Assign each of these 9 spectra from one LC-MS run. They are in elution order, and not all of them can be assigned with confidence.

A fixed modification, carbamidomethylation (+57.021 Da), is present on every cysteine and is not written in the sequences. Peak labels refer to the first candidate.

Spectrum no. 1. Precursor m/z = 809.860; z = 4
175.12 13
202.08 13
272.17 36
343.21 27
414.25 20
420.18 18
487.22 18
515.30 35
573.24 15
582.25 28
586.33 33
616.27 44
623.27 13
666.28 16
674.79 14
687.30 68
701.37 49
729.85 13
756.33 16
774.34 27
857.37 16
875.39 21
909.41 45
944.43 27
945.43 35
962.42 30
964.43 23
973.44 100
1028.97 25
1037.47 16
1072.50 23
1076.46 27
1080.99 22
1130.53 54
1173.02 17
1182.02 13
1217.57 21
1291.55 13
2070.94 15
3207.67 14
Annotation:
* 175.12 = y1 +R
* 272.17 = y2 +P
* 343.21 = y3 +A
* 414.25 = y4 +A
* 515.30 = y5 +T
* 586.33 = y6 +A
* 701.37 = y7 +D
* 944.43 = y9 +NE
* 1072.50 = y10 +Q
* 729.85 = y13++ +KD[Methyl]E
* 909.41 = y16++ +TEE
* 973.44 = y18++ +GA
* 1037.47 = y19++ +Q
* 1080.99 = y20++ +S
* 487.22 = b5
* 616.27 = b6 +E
* 687.30 = b7 +A
* 774.34 = b8 +S
* 875.39 = b9 +T
* 962.42 = b10 +S
* 1076.46 = b11 +N
* 582.25 = b12++ +S
* 1291.55 = b13 +Q
* 674.79 = b14++ +G
* 964.43 = y18-H2O++
* 1028.97 = y19-NH3++
* 1173.02 = y22-NH3++
* 756.33 = b8-H2O
* 857.37 = b9-H2O
* 573.24 = b12-H2O++
* 666.28 = b14-NH3++
* 202.08 = internal SN
Candidate sequences:
- RSDGAEASTSNSQGATEEKD[Methyl]EQNEDATAAPR, probability 0.50
- RSDGAEASTSNSQGATEEKDE[Methyl]QNEDATAAPR, probability 0.20
- RSDGAEASTSNSQGATEEK[Methyl]DEQNEDATAAPR, probability 0.15

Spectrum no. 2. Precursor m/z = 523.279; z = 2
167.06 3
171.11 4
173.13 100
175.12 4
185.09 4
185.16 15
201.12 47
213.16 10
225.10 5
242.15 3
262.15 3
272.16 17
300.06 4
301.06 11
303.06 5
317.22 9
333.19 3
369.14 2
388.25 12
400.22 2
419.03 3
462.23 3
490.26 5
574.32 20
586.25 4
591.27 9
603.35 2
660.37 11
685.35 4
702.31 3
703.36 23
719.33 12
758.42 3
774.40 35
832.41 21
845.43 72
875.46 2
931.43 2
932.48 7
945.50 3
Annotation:
* 317.22 = y3 +GIK
* 388.25 = y4 +A
* 574.32 = y6 +GE
* 703.36 = y7 +E
* 774.40 = y8 +A
* 845.43 = y9 +A
* 201.12 = b2 +SL
* 272.16 = b3 +A
* 685.35 = y7-H2O
* 173.13 = a2
* 171.11 = internal GI
* 242.15 = internal AGI
Candidate sequences:
- SLAAEGEAGIK, probability 0.99
Cleavages seen: 6 of 10
Cleavage: one end was not made by the enzyme

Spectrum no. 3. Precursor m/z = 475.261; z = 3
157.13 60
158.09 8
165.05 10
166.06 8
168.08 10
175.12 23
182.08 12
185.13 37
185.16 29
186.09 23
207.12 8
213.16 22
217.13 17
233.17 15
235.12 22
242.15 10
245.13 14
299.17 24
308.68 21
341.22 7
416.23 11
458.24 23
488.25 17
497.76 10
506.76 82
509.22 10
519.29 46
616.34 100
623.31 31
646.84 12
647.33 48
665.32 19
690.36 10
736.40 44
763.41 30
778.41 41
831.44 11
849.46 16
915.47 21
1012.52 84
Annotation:
* 182.08 = y1 +Y
* 509.22 = y4 +PTE
* 665.32 = y5 +R
* 778.41 = y6 +L
* 915.47 = y7 +H
* 458.24 = y7++
* 1012.52 = y8 +P
* 506.76 = y8++
* 242.15 = b2 +IQ
* 299.17 = b3 +G
* 497.76 = y8-H2O++
* 646.84 = y11-H2O++
* 647.33 = y11-NH3++
Candidate sequences:
- IQGIPHLRPTEY, probability 0.99
Cleavages seen: 8 of 11
Cleavage: one end was not made by the enzyme

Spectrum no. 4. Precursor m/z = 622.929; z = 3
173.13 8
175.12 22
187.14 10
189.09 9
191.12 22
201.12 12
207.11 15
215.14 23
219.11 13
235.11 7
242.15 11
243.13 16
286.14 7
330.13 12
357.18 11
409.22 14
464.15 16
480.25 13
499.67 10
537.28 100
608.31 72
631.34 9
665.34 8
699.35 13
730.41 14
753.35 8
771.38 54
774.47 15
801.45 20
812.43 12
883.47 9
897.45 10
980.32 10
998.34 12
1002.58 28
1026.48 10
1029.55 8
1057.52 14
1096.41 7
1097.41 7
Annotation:
* 175.12 = y1 +R
* 409.22 = y3 +SF
* 480.25 = y4 +A
* 537.28 = y5 +G
* 608.31 = y6 +A
* 771.38 = y7 +Y
* 243.13 = b2 +IE
* 215.14 = a2
* 207.11 = internal YA-CO
* 235.11 = internal YA
* 286.14 = internal DAV
Candidate sequences:
- IEEELGSDAVYAGASFR with an iron(III) ion in place of three protons (+52.911 Da) (unlocalised), probability 0.40

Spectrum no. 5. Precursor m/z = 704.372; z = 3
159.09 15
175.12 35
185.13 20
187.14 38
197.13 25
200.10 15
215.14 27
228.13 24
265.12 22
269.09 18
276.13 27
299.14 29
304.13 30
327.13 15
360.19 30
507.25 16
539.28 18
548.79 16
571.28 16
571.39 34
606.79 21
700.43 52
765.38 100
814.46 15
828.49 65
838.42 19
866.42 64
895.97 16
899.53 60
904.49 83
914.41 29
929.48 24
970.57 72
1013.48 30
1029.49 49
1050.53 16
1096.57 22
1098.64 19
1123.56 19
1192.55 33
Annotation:
* 175.12 = y1 +R
* 571.39 = y5
* 700.43 = y6 +E
* 828.49 = y7 +Q
* 899.53 = y8 +A
* 970.57 = y9 +A
* 904.49 = y17++
* 304.13 = b2 +TW[Oxidation]
* 914.41 = b8
* 1013.48 = b9 +V
* 507.25 = b9++
* 571.28 = b10++ +Q
* 606.79 = b11++ +A
* 895.97 = y17-NH3++
* 276.13 = a2
* 185.13 = internal AL
* 200.10 = internal QA
* 228.13 = internal VQ
* 159.09 = W immonium
Candidate sequences:
- TW[Oxidation]GGRPENVQAAQEALLVR, probability 0.75

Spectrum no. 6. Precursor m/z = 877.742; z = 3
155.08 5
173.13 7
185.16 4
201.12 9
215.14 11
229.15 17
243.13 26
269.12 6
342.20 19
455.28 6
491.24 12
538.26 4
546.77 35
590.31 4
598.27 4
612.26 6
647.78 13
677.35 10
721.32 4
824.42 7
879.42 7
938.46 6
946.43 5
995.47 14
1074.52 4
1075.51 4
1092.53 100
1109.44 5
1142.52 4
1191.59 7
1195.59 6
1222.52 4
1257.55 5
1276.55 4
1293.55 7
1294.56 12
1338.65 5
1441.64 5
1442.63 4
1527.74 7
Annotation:
* 491.24 = y5
* 590.31 = y6 +V
* 677.35 = y7 +S
* 824.42 = y8 +F
* 938.46 = y9 +N
* 995.47 = y10 +G
* 1092.53 = y11 +P
* 546.77 = y11++
* 1191.59 = y12 +V
* 1338.65 = y13 +F
* 243.13 = b2 +IE
* 342.20 = b3 +V
* 455.28 = b4 +L
* 1109.44 = b11
* 1222.52 = b12 +L
* 1293.55 = b13 +A
* 1074.52 = y11-H2O
* 1075.51 = y11-NH3
* 538.26 = y11-NH3++
* 215.14 = a2
* 155.08 = internal PG
* 269.12 = internal PGN
Candidate sequences:
- IEVLLGSDDGGLAFVPGNFSVSAGEK with an iron(III) ion in place of three protons (+52.911 Da); the site is not settled, probability 0.90

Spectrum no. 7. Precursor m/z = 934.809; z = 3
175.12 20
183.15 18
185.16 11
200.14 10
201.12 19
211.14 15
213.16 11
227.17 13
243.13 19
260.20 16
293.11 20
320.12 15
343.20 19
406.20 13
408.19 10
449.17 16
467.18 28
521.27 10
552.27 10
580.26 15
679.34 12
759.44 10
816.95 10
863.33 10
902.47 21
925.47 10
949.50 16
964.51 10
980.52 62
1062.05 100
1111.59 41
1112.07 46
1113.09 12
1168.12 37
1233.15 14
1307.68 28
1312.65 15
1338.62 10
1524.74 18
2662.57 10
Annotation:
* 260.20 = y2 +IK
* 902.47 = y16++
* 980.52 = y18++ +GV
* 1062.05 = y19++ +Y
* 1111.59 = y20++ +V
* 1168.12 = y21++ +L
* 467.18 = b4
* 580.26 = b5 +L
* 679.34 = b6 +V
* 320.12 = b3-H2O
* 449.17 = b4-H2O
* 552.27 = a5
* 185.16 = internal LV-CO
* 213.16 = internal LV
* 227.17 = internal IL
* 243.13 = internal EL
* 293.11 = internal YE
* 406.20 = internal YEL
Candidate sequences:
- SSYELVYGVGDDIRDIESSTILEIK isolated at M+1, probability 0.90
Cleavages seen: 6 of 24

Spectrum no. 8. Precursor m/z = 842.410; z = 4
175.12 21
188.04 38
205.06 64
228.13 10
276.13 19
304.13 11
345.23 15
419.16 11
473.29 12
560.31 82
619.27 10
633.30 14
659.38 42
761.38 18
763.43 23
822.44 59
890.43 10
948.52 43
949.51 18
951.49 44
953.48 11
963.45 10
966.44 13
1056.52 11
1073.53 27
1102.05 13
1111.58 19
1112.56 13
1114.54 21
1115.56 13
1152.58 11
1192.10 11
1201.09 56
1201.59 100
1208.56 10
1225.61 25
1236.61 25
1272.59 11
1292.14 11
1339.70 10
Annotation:
* 175.12 = y1 +R
* 345.23 = y3 +GL
* 473.29 = y4 +Q
* 560.31 = y5 +S
* 659.38 = y6 +V
* 822.44 = y7 +Y
* 951.49 = y8 +E
* 1114.54 = y9 +Y
* 1201.59 = y10 +S
* 1073.53 = y19++
* 1102.05 = y20++ +G
* 1152.58 = y21++ +T
* 1201.09 = y22++ +P
* 1236.61 = y23++ +A
* 205.06 = b2 +GM[Oxidation]
* 304.13 = b3 +V
* 419.16 = b4 +D
* 619.27 = b6 +SL
* 1272.59 = b24++
* 1192.10 = y22-H2O++
* 1292.14 = y24-NH3++
* 276.13 = a3
Candidate sequences:
- GM[Oxidation]VDSLFQAPTGTGTHHAVLQSYEYVSQGLR isolated at M+1, probability 0.90
Cleavages seen: 18 of 30

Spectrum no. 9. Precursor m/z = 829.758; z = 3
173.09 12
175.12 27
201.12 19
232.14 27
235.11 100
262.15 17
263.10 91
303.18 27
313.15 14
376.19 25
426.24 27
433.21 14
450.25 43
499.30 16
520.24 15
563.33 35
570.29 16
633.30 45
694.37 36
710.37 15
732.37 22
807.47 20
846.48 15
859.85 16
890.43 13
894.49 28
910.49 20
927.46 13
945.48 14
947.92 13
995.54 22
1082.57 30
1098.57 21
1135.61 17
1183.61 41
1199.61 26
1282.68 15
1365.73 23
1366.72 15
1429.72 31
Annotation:
* 175.12 = y1 +R
* 232.14 = y2 +G
* 303.18 = y3 +A
* 450.25 = y4 +F
* 563.33 = y5 +L
* 694.37 = y6 +M
* 807.47 = y7 +L
* 894.49 = y8 +S
* 995.54 = y9 +T
* 1082.57 = y10 +S
* 1183.61 = y11 +T
* 1282.68 = y12 +V
* 1429.72 = y13 +M[Oxidation]
* 263.10 = b2 +DF
* 376.19 = b3 +I
* 433.21 = b4 +G
* 520.24 = b5 +S
* 945.48 = b9
* 927.46 = b9-H2O
* 235.11 = a2
* 201.12 = internal VT
* 313.15 = internal PTN
* 426.24 = internal PTNL
Candidate sequences:
- DFIGSPTNLIM[Oxidation]VTSTSLMLFAGR, probability 0.99
Cleavages seen: 18 of 22
Cleavage: one end was not made by the enzyme

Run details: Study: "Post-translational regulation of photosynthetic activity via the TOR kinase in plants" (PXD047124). In terms of species, the sample is from Nicotiana benthamiana. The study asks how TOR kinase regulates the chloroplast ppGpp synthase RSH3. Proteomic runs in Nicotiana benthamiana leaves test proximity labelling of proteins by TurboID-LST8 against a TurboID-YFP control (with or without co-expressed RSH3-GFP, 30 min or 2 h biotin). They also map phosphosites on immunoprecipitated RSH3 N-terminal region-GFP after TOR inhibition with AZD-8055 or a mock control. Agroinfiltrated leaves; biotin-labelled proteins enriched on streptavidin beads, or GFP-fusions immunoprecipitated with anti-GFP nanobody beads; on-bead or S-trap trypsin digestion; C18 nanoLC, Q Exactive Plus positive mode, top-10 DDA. The sample: material: leaf; treatment: biotin labelling; time: 2 h; extract: streptavidin enrichment of biotinylated proteins. The proteins underwent trypsin digestion. Dissociation method: HCD.